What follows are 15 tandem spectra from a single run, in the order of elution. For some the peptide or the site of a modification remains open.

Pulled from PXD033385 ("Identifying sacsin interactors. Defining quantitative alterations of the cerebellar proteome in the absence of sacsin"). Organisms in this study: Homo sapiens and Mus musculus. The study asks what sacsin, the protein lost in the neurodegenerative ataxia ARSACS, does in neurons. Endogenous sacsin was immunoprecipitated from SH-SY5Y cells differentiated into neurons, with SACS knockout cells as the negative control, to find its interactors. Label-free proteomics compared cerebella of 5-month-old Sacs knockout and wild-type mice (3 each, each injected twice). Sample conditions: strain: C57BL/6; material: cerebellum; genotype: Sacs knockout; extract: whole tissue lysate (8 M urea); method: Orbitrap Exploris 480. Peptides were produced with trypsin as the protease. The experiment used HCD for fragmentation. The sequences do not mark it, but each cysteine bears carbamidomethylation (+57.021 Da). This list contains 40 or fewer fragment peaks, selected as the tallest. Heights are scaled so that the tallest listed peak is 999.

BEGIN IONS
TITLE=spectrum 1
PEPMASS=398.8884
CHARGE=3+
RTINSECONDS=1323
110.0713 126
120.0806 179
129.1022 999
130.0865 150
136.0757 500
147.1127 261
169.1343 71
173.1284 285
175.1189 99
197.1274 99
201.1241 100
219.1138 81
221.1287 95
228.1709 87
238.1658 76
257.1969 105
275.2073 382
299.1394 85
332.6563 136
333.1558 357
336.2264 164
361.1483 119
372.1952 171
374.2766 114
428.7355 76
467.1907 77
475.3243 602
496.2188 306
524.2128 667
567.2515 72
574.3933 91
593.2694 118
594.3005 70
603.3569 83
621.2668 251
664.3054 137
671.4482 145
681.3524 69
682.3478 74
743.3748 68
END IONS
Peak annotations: 147.1127 = y1; 275.2073 = y2; 374.2766 = y3; 475.3243 = y4; 238.1658 = y4^2; 574.3933 = y5; 671.4482 = y6; 336.2264 = y6^2; 361.1483 = b4; 524.2128 = b5; 621.2668 = b6; 129.1022 = y1-18; 130.0865 = y1-17; 257.1969 = y2-18; 333.1558 = a4; 496.2188 = a5; 593.2694 = a6; 169.1343 = internal PV-28; 173.1284 = internal VT-28; 197.1274 = internal PV; 201.1241 = internal VT; 228.1709 = internal VK; 467.1907 = internal GT[-18.0106]YY; 136.0757 = Y immonium
Candidate sequences:
1) GGT[-18.0106]YYPVTVKK - 0.80

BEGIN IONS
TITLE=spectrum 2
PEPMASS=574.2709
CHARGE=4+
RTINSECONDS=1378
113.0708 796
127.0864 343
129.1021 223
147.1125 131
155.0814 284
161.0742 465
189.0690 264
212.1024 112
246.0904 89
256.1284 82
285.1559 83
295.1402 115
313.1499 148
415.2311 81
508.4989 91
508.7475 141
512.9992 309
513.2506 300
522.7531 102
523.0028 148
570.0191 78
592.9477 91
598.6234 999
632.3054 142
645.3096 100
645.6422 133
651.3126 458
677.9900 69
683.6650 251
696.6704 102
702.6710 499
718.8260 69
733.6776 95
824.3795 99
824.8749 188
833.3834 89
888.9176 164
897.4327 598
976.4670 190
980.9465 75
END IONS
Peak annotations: 147.1125 = y1; 415.2311 = y4; 897.4327 = y16^2; 598.6234 = y16^3; 632.3054 = y17^3; 976.4670 = y18^2; 651.3126 = y18^3; 683.6650 = y19^3; 512.9992 = y19^4; 702.6710 = y20^3; 189.0690 = b2; 246.0904 = b3; 129.1021 = y1-18; 888.9176 = y16-17^2; 161.0742 = a2; 570.0191 = parent-17^4; 127.0864 = internal GP-28; 155.0814 = internal GP; 212.1024 = internal PN; 256.1284 = internal PGT; 313.1499 = internal GPGT; 513.2506 = y19^4 M+1
Candidate sequences:
1) GMGPGTPAGYGR[+14.0157]GREEYEGPNK - 0.15
2) GMGPGTPAGYGRGR[+14.0157]EEYEGPNK - 0.15
The fragments leave the site open.

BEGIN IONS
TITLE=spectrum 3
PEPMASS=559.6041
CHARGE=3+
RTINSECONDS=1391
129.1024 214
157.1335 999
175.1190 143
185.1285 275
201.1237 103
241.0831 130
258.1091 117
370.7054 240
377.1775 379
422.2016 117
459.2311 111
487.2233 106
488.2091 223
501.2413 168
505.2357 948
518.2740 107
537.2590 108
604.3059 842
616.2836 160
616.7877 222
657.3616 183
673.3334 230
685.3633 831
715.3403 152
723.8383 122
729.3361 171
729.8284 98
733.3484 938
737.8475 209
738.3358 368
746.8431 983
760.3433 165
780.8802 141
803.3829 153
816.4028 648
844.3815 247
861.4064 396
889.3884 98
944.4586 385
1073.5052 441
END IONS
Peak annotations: 175.1190 = y1; 377.1775 = y3; 505.2357 = y4; 604.3059 = y5; 733.3484 = y6; 861.4064 = y7; 746.8431 = y12^2; 803.3829 = y13^2; 185.1285 = b2; 685.3633 = b6; 816.4028 = b7; 944.4586 = b8; 1073.5052 = b9; 537.2590 = b9^2; 487.2233 = y4-18; 488.2091 = y4-17; 715.3403 = y6-18; 844.3815 = y7-17; 422.2016 = y7-18^2; 738.3358 = y12-17^2; 157.1335 = a2; 201.1237 = internal LS; 258.1091 = internal QE; 501.2413 = internal SRQE
Candidate sequences:
1) ALSRQEMQEVQSS[+27.9949]R - 0.45
2) ALSRQEMQEVQS[+27.9949]SR - 0.45
The fragments leave the site open.

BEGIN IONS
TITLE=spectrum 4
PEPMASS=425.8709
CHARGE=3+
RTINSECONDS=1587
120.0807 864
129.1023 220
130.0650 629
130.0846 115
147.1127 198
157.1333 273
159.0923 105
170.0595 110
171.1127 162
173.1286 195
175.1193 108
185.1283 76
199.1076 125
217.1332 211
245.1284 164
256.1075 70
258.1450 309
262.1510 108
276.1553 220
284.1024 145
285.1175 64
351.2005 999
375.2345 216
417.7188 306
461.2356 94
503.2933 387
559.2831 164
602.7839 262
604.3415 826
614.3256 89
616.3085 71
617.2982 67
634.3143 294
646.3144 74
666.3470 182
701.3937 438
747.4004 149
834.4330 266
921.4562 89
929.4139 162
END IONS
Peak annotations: 147.1127 = y1; 276.1553 = y2; 634.3143 = y5; 747.4004 = y6; 834.4330 = y7; 417.7188 = y7^2; 921.4562 = y8; 461.2356 = y8^2; 602.7839 = y10^2; 129.1023 = y1-18; 130.0846 = y1-17; 258.1450 = y2-18; 616.3085 = y5-18; 159.0923 = W immonium
Candidate sequences:
1) AD[-18.0106]WSSLSRDEK - 0.85
Calculated monoisotopic mass: 1274.5891 Da; Protein match: Cytochrome c oxidase subunit 4 isoform 1, mitochondrial (Cox4i1, P19783); Taxon: Mus musculus; Residues whose order the peaks leave open: D2-W3, S7-D9

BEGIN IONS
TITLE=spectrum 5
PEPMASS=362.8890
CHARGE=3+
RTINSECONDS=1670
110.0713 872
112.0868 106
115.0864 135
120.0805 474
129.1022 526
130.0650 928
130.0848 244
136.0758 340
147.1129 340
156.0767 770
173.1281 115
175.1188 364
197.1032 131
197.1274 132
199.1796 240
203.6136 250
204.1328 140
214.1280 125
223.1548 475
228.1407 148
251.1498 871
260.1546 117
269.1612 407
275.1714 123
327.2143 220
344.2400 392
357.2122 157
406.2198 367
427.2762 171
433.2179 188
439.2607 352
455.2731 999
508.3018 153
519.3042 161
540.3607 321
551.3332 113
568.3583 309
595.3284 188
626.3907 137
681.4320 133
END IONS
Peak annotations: 156.0767 = y1; 269.1612 = y2; 406.2198 = y3; 203.6136 = y3^2; 519.3042 = y4; 260.1546 = y4^2; 214.1280 = b2; 327.2143 = b3; 455.2731 = b4; 228.1407 = b4^2; 568.3583 = b5; 251.1498 = y2-18; 197.1032 = b2-17; 551.3332 = b5-17; 427.2762 = a4; 540.3607 = a5; 357.2122 = parent-17^3; 110.0713 = H immonium; 112.0868 = R-17 immonium
Candidate sequences:
1) GRLQILHIH - 0.99
Calculated monoisotopic mass: 1085.6458 Da; Residues whose order the peaks leave open: G1-R2

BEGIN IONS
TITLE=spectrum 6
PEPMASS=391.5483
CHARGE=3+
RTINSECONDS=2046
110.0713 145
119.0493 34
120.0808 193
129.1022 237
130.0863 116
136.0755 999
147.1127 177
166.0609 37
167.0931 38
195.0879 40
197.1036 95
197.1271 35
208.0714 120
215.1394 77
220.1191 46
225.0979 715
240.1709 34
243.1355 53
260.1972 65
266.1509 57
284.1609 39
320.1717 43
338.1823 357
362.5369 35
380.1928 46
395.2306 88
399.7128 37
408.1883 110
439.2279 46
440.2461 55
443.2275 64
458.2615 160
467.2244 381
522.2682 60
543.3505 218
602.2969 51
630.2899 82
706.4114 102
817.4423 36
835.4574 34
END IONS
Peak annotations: 147.1127 = y1; 260.1972 = y2; 543.3505 = y5; 706.4114 = y6; 835.4574 = y7; 362.5369 = y9^3; 225.0979 = b2; 338.1823 = b3; 467.2244 = b4; 630.2899 = b5; 129.1022 = y1-18; 130.0863 = y1-17; 817.4423 = y7-18; 320.1717 = b3-18; 197.1036 = a2; 439.2279 = a4; 602.2969 = a5; 197.1271 = internal T[-18.0106]L; 215.1394 = internal LE-28; 243.1355 = internal LE; 266.1509 = internal LST[-18.0106]-18; 284.1609 = internal LST[-18.0106]; 380.1928 = internal HLE; 110.0713 = H immonium; 136.0755 = Y immonium
Candidate sequences:
1) SHLEYLST[-18.0106]LK - 0.55
2) SHLEYLS[-18.0106]TLK - 0.30
The fragments leave the site open.
Protein match: Amino acid transporter heavy chain SLC3A2 (Slc3a2, P10852); Taxon: Mus musculus

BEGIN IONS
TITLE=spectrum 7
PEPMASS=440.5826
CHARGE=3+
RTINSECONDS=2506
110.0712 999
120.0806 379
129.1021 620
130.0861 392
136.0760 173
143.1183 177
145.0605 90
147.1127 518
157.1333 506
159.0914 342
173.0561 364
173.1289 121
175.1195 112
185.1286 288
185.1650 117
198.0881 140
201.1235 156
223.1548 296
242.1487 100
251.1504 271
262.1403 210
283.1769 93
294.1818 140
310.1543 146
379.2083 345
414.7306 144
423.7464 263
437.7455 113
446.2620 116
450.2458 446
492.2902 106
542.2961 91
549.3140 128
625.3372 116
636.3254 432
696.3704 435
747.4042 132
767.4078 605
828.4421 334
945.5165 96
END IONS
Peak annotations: 147.1127 = y1; 262.1403 = y2; 446.2620 = y4; 828.4421 = y8; 414.7306 = y8^2; 251.1504 = b2; 379.2083 = b4; 492.2902 = b5; 549.3140 = b6; 437.7455 = b9^2; 945.5165 = b10; 129.1021 = y1-18; 130.0861 = y1-17; 223.1548 = a2; 242.1487 = internal LAG; 110.0712 = H immonium
Candidate sequences:
1) HLAGLGLT[-18.0106]EAIDK - 0.65
2) HLAGLGLTE[-18.0106]AIDK - 0.20
The fragments leave the site open.

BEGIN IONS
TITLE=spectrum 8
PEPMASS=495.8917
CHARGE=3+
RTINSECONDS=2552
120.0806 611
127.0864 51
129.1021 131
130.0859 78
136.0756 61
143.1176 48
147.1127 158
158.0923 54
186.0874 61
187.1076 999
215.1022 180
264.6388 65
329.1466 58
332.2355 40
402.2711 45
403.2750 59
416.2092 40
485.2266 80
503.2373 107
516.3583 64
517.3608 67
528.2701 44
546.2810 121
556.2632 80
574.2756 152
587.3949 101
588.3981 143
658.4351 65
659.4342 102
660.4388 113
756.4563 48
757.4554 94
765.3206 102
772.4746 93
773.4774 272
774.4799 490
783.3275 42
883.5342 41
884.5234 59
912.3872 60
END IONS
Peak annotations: 147.1127 = y1; 765.3206 = y6; 912.3872 = y7; 416.2092 = b4; 503.2373 = b5; 574.2756 = b6; 129.1021 = y1-18; 130.0859 = y1-17; 485.2266 = b5-18; 556.2632 = b6-18; 546.2810 = a6; 120.0806 = F immonium
Candidate sequences:
1) RMAGSAFD[-18.0106]FENMK - 0.20
2) RMAGSAFDFE[-18.0106]NMK - 0.15
The fragments leave the site open.

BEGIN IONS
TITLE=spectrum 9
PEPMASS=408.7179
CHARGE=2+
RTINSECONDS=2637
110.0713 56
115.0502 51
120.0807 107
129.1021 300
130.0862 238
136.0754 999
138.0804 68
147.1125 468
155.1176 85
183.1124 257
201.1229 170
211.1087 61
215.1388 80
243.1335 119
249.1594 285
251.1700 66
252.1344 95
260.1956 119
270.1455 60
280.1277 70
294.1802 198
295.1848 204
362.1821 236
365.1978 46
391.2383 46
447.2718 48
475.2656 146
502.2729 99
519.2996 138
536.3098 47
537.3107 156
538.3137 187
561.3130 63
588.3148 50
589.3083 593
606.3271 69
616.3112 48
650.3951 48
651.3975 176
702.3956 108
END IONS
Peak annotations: 147.1125 = y1; 260.1956 = y2; 391.2383 = y3; 519.2996 = y4; 606.3271 = y5; 211.1087 = b2; 129.1021 = y1-18; 130.0862 = y1-17; 502.2729 = y4-17; 588.3148 = y5-18; 589.3083 = y5-17; 702.3956 = y6-17; 280.1277 = b3-18; 183.1124 = a2; 270.1455 = a3
Candidate sequences:
1) D[-18.0106]LSQMLK - 0.85
Calculated monoisotopic mass: 815.4211 Da; Residues whose order the peaks leave open: D1-L2

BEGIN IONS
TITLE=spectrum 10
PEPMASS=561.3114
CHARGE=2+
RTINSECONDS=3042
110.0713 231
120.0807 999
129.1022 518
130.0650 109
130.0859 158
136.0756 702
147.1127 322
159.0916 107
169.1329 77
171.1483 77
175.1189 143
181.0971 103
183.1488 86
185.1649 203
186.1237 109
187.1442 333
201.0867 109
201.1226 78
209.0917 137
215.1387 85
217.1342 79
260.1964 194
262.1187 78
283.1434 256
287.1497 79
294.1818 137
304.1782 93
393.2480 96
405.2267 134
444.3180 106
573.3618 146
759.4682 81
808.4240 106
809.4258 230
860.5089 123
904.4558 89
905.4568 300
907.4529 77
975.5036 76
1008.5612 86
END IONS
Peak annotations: 147.1127 = y1; 759.4682 = y7; 860.5089 = y8; 262.1187 = b2; 129.1022 = y1-18; 130.0859 = y1-17; 186.1237 = y2-18; 120.0807 = F immonium
Candidate sequences:
1) FNTSLLLEGK - 0.65

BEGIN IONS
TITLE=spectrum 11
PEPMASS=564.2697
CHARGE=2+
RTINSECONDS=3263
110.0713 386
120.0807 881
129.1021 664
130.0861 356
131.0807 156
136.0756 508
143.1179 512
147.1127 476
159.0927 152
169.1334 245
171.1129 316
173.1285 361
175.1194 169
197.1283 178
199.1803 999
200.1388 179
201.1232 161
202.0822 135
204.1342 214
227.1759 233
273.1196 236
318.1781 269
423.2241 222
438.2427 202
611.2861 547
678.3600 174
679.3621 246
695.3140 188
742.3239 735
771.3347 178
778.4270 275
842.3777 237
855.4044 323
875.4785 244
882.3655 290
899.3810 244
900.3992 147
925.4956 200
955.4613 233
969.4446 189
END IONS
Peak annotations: 147.1127 = y1; 423.2241 = y3; 611.2861 = y5; 742.3239 = y6; 855.4044 = y7; 969.4446 = y8; 273.1196 = b3; 129.1021 = y1-18; 130.0861 = y1-17; 131.0807 = a2; 120.0807 = F immonium
Candidate sequences:
1) ASNLMGMFEK - 0.90
Calculated monoisotopic mass: 1126.5151 Da; Residues whose order the peaks leave open: A1-S2, G6-M7, F8-E9

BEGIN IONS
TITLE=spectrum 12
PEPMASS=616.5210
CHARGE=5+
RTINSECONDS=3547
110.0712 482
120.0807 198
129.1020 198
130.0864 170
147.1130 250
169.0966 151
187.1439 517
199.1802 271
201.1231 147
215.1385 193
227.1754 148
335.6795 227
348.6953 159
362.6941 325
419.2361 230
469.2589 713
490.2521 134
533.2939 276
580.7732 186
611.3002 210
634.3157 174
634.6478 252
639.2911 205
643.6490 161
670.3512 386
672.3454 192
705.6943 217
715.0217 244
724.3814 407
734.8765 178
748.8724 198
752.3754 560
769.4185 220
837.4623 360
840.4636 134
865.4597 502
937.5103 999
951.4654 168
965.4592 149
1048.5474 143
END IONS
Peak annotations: 147.1130 = y1; 533.2939 = y5; 670.3512 = y6; 335.6795 = y6^2; 769.4185 = y7; 840.4636 = y8; 937.5103 = y9; 469.2589 = y9^2; 734.8765 = y14^2; 490.2521 = y14^3; 634.3157 = y18^3; 715.0217 = y20^3; 227.1754 = b2; 611.3002 = b5; 724.3814 = b6; 362.6941 = b6^2; 837.4623 = b7; 419.2361 = b7^2; 129.1020 = y1-18; 130.0864 = y1-17; 199.1802 = a2; 169.0966 = internal PA; 201.1231 = internal LS; 110.0712 = H immonium; 120.0807 = F immonium; 634.6478 = y18^3 M+1
Candidate sequences:
1) LLSHCLLVT[+27.9949]LASHHPADFTPAVHASLDK - 0.10
2) LLSHCLLVTLAS[+27.9949]HHPADFTPAVHASLDK - 0.10
3) LLSHCLLVTLASHHPADFT[+27.9949]PAVHASLDK - 0.10
The fragments leave the site open.

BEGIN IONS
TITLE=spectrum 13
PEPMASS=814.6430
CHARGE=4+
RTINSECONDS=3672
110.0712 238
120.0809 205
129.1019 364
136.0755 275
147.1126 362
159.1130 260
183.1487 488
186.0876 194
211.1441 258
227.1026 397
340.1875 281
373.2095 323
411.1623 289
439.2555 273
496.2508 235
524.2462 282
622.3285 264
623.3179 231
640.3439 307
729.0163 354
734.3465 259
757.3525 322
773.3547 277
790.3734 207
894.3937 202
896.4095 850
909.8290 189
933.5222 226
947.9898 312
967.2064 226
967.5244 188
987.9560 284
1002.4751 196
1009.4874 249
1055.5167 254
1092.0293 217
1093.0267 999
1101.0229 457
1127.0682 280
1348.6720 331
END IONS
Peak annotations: 147.1126 = y1; 373.2095 = y3; 1002.4751 = y9; 1101.0229 = y18^2; 734.3465 = y18^3; 757.3525 = b7; 1055.5167 = b10; 129.1019 = y1-18; 1092.0293 = y18-18^2
Candidate sequences:
1) VPMNTVDLGQPIEEW[+31.9898]RDLQGGEKEEPEK - 0.35

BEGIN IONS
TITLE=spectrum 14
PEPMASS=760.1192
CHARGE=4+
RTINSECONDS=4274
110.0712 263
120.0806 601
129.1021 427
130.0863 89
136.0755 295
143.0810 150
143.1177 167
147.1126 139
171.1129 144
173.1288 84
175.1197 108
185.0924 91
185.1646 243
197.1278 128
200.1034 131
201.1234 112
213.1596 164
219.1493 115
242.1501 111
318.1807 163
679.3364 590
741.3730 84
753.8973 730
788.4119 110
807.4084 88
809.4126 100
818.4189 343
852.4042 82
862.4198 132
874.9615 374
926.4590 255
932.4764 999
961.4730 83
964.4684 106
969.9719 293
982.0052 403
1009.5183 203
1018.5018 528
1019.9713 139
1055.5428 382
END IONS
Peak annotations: 147.1126 = y1; 964.4684 = y8; 1019.9713 = y18^2; 213.1596 = b2; 129.1021 = y1-18; 130.0863 = y1-17; 185.1646 = a2
Candidate sequences:
1) VLAQATSDLVNAMRSDAEAEIDMENSKK as its M+1 isotope - 0.55

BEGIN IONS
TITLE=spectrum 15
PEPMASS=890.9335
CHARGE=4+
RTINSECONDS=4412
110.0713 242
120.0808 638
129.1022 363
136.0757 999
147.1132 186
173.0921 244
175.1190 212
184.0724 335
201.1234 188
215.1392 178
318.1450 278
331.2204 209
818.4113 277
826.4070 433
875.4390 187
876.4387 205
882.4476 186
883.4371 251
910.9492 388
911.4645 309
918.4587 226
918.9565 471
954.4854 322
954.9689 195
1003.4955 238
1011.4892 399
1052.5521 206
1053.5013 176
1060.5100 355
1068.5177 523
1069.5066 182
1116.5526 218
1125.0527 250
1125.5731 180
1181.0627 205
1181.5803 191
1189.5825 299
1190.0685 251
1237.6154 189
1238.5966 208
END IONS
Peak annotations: 147.1132 = y1; 1181.5803 = y10; 1068.5177 = y19^2; 1011.4892 = b18^2; 129.1022 = y1-18; 215.1392 = a2; 110.0713 = H immonium; 120.0808 = F immonium; 136.0757 = Y immonium
Candidate sequences:
1) ELFFSGIPIYEQ[+0.9840]TSLTHGQTEPTEDHRAEVK - 0.25
2) EYAYDVPTSVEGSVQNGLPKSRPGSNEGHSRSR - 0.20
3) ELFFSGIPIYEQTSLTHGQTEPTEDHRAEVK as its M+1 isotope - 0.15